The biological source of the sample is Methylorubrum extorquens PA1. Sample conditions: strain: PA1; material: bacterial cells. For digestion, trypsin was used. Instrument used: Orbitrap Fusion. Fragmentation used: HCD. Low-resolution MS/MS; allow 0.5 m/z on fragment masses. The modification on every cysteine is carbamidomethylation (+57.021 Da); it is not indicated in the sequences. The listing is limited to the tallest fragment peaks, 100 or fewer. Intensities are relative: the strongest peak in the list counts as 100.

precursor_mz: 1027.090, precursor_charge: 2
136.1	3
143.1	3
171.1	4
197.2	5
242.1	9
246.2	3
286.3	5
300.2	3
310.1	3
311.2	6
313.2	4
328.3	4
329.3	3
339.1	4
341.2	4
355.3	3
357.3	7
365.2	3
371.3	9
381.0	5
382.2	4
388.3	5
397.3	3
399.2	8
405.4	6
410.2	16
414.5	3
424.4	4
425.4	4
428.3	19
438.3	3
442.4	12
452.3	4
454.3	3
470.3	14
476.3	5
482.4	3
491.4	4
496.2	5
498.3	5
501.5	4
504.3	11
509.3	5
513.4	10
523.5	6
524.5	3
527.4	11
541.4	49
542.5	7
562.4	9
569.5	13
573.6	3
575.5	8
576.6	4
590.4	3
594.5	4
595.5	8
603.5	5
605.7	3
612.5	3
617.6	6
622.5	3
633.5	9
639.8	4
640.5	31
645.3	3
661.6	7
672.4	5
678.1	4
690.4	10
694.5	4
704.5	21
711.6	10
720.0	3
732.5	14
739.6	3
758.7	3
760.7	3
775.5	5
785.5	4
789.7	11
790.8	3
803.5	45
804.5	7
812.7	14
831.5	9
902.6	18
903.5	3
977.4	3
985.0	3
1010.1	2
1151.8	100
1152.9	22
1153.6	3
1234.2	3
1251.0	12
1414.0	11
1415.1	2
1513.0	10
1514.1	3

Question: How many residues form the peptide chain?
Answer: 20 residues in total.

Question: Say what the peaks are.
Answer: 246.2 -> y2, 388.3 -> y4, 501.5 -> y5, 711.6 -> y7, 812.7 -> y8, 1151.8 -> y11, 1251.0 -> y12, 1414.0 -> y13, 1513.0 -> y14, 143.1 -> b2, 428.3 -> b5, 541.4 -> b6, 640.5 -> b7, 803.5 -> b8, 902.6 -> b9, 300.2 -> y3-NH3, 371.3 -> y4-NH3, 694.5 -> y7-NH3, 410.2 -> b5-H2O, 523.5 -> b6-H2O, 622.5 -> b7-H2O, 785.5 -> b8-H2O, 513.4 -> a6, 612.5 -> a7, 775.5 -> a8, 542.5 -> b6 M+1, 804.5 -> b8 M+1, 903.5 -> b9 M+1, 1152.9 -> y11 M+1, 1415.1 -> y13 M+1, 1514.1 -> y14 M+1

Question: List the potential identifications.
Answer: AAVADIVYVPLETPLLAAAR
Reliability: confident, 99%

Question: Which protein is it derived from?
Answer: Shikimate dehydrogenase (NADP(+)) (aroE, B7KUC5), residues 223 to 242.